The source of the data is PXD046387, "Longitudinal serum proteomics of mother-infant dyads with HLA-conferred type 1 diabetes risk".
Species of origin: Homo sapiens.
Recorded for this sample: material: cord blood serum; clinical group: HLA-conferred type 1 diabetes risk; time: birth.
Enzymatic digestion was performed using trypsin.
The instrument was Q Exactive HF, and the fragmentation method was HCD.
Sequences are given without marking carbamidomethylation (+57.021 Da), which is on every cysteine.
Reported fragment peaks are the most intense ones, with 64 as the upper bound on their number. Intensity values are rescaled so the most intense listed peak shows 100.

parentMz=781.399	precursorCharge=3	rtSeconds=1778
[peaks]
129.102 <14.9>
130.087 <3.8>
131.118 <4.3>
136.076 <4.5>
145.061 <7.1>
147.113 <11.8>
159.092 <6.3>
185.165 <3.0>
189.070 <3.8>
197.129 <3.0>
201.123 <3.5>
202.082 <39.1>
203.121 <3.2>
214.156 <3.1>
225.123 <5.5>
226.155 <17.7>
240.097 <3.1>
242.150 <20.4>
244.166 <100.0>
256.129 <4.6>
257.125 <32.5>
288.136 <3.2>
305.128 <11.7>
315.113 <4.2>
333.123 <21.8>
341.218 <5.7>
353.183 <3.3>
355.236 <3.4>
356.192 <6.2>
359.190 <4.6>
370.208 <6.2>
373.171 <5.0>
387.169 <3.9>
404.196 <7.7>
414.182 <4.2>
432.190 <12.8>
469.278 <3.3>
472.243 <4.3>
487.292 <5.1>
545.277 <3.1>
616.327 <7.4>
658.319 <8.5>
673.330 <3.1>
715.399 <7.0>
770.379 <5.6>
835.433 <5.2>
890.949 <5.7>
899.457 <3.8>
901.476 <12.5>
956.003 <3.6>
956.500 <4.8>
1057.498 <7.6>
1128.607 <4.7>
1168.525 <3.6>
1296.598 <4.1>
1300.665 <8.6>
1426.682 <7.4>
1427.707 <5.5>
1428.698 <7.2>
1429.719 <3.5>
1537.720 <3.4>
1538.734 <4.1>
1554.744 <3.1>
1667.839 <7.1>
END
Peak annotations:
147.113  y1
244.166  y2
359.190  y3
487.292  y4
616.327  y5
715.399  y6
901.476  y7
1128.607  y9
1300.665  y11
1428.698  y12
835.433  y14^2+
899.457  y15^2+
956.003  y16^2+
145.061  b2
202.082  b3
333.123  b4
432.190  b5
545.277  b6
673.330  b7
129.102  y1-H2O
130.087  y1-NH3
226.155  y2-H2O
469.278  y4-H2O
1538.734  y13-H2O
770.379  y13-NH3^2+
890.949  y15-NH3^2+
315.113  b4-H2O
414.182  b5-H2O
305.128  a4
404.196  a5
189.070  int GM
214.156  int LQ-CO
242.150  int LQ
257.125  int QQ
288.136  int GMV
341.218  int VLQ
355.236  int LQL
370.208  int QLQ
373.171  int EKD
472.243  int VEKD
159.092  immonium W
956.500  y16^2+ isotope
Matches:
1) SGGMVLQLQQGDQVWVEKDPK (confidence 99%)
Elemental formula: C102H164N28O33S
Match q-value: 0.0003
Protein match: Complement C1q subcomponent subunit A (C1QA, P02745)
Position in protein: 202-222
Protein's organism: Homo sapiens
Specificity: one end was not made by the enzyme
Order not shown by the fragments: S1-G2, L8-Q9, G11-D12, Q13-V14